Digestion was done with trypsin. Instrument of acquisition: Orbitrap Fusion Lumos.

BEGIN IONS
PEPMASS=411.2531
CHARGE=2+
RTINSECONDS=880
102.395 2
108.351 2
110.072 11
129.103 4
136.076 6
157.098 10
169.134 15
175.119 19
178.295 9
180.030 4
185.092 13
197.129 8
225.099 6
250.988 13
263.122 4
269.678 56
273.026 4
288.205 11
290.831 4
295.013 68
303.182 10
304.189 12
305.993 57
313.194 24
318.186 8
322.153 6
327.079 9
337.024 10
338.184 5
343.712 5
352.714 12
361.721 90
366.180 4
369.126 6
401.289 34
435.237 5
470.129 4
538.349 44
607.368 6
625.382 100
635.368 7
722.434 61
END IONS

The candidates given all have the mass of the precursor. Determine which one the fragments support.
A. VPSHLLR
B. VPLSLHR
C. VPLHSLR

A

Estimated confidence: confident
Annotation: y5 = 625.38 | y6^2 = 361.72 | y6 = 722.43 | y4^2 = 269.68 | y4 = 538.35 | y3 = 401.29 | y5^2 = 313.19 | y1 = 175.12 | a2 = 169.13 | PS internal = 185.09 | y5-H2O^2 = 304.19 | y6-H2O^2 = 352.71 | immonium H = 110.07 | y2 = 288.21 | PS-CO internal = 157.10 | b2 = 197.13 | SH internal = 225.10 | y5-H2O = 607.37 | PSH internal = 322.15 | PSHL internal = 435.24 | SHL internal = 338.18